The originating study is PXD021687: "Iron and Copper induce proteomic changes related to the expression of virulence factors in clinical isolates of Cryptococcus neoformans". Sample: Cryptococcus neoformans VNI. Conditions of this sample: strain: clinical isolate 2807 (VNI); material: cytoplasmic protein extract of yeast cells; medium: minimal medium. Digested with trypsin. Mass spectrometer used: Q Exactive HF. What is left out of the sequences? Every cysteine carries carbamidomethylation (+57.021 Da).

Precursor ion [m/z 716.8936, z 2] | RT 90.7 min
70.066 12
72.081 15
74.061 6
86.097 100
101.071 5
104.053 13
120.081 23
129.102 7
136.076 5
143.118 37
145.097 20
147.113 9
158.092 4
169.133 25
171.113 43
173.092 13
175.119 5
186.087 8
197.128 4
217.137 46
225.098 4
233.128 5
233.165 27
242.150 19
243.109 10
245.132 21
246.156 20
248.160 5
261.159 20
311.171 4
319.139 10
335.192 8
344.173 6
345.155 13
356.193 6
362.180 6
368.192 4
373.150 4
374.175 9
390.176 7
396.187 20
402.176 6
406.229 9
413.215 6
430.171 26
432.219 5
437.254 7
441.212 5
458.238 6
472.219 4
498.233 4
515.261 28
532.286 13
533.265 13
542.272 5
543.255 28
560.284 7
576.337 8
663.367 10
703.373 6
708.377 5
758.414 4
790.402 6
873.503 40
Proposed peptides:
1. GIANGFPLSGIASTK (99%)
Mods: none
Explained intensity: 54%
Bond coverage: 11 of 14
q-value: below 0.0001
Taxon: Cryptococcus neoformans
Observed mass: 1431.773 Da
Peak identities: 70.066 [imm P], 74.061 [imm T], 86.097 [imm L/I], 120.081 [imm F], 129.102 [y1-18], 143.118 [a2], 147.113 [y1], 158.092 [internal AN-28], 171.113 [b2], 186.087 [internal AN], 242.150 [b3], 243.109 [internal ANG], 248.160 [y2], 319.139 [internal NGF], 335.192 [y3], 356.193 [b4], 390.176 [internal ANGF], 396.187 [b5-17], 406.229 [y4], 413.215 [b5], 437.254 [y9^2+], 532.286 [a6], 542.272 [b6-18], 543.255 [b6-17], 560.284 [b6], 576.337 [y6], 663.367 [y7], 708.377 [precursor-17^2+], 873.503 [y9]